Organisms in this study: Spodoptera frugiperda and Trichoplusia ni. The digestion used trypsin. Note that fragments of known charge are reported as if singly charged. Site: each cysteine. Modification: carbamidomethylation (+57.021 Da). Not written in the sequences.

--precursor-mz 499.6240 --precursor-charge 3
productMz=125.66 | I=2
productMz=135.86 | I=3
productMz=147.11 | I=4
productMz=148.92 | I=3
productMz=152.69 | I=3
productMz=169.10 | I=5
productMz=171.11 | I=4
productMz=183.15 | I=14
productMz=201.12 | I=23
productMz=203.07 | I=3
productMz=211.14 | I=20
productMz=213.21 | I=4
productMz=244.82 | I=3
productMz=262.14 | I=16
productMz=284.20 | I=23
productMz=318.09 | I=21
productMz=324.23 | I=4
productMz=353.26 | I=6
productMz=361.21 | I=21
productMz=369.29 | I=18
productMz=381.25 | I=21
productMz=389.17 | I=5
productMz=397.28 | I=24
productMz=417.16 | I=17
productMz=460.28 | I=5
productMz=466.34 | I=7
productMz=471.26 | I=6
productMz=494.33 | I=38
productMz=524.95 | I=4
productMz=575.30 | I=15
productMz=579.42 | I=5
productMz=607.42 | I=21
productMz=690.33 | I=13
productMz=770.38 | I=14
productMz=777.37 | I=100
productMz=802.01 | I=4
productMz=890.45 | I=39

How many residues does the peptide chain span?
Length: 14 residues.

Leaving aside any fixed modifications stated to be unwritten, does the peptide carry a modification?
None.

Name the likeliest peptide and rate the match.
1) IGLIPLISDDVVDK: 0.99

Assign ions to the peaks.
y1 (147.11), y2 (262.14), y3 (361.21), y4 (460.28), y5 (575.30), y6 (690.33), y7 (777.37), y8 (890.45), b2 (171.11), b3 (284.20), b4 (397.28), b5 (494.33), b6 (607.42), a4 (369.29), a5 (466.34), a6 (579.42), internal IP-CO (183.15), internal IS (201.12), internal SD (203.07), internal IP (211.14), internal SDD (318.09), internal LIP (324.23), internal GLIP (381.25), internal SDDV (417.16)

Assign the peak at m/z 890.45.
m/z 890.45: y8, the last 8 residues (ISDDVVDK), charge 1+.

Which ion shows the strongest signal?
Peak m/z 777.37 -> y7: the last 7 residues (SDDVVDK), charge 1+.

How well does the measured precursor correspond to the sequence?
Calc. m/z 499.6239, error +0.3 ppm.

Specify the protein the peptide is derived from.
DNA-directed RNA polymerase II subunit RPB3 (SFRICE_024414, A0A2H1WN37, Spodoptera frugiperda), residues 68 to 81 (not unique: other genes encoding it, 2).